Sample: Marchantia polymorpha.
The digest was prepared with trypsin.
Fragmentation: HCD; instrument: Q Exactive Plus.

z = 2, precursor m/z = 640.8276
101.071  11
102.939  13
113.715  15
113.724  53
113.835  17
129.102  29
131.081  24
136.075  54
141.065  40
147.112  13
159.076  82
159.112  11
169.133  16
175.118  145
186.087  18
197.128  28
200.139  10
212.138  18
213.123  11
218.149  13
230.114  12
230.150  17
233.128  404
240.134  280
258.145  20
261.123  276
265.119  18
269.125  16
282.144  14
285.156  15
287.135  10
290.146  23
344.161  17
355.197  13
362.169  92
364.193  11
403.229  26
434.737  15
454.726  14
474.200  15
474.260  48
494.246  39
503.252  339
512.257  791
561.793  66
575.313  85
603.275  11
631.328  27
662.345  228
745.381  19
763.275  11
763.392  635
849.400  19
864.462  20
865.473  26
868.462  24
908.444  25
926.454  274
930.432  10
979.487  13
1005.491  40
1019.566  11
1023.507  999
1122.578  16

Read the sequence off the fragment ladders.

At charge 2+, a precursor m/z of 640.8276 gives a neutral mass of 1279.641 Da.

y-ion ladder, read starting at the C-terminus, from H2O plus a proton (19.018):
y1 175.118: +156.100 = R
y2 290.146: +115.028 = D
y3 403.229: +113.083 = L/I
y4 474.260: +71.031 = A
y5 575.313: +101.053 = T
y6 662.345: +87.032 = S
y7 763.392: +101.047 = T
y8 926.454: +163.062 = Y
y9 1023.507: +97.053 = P
y10 1122.578: +99.071 = V
Gap from the last y ion to MH+: 158.07 = a gap that could be A + S, or G + T

With a proton (1.007) as the starting point, the b ladder from the N-terminus reads:
b2 159.076: +158.069 = a gap that could be A + S, or G + T
b3 258.145: +99.069 = V
b4 355.197: +97.052 = P

Reading, N- to C-terminus: <gap 158.069>VPYTSTALDR (unresolved stretches are given as masses). Leu and Ile weigh the same, so both are written L.

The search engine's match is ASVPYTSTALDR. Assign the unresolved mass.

158.069 Da is AS, whose residues add up to 158.069.
Its calculated mass is 1279.641 Da, and the precursor gives 1279.641.

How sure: very strong
Fragment annotation: 175.118 is y1, 290.146 is y2, 403.229 is y3, 474.260 is y4, 575.313 is y5, 662.345 is y6, 763.392 is y7, 926.454 is y8, 1023.507 is y9, 512.257 is y9(2+), 1122.578 is y10, 561.793 is y10(2+), 159.076 is b2, 258.145 is b3, 355.197 is b4, 745.381 is y7-18, 908.444 is y8-18, 454.726 is y8-18(2+), 1005.491 is y9-18, 503.252 is y9-18(2+), 141.065 is b2-18, 240.134 is b3-18, 131.081 is a2, 230.150 is a3, 169.133 is internal VP-28, 197.128 is internal VP, 233.128 is internal PY-28, 261.123 is internal PY, 265.119 is internal YT, 344.161 is internal PYT-18, 362.169 is internal PYT, 136.075 is immonium Y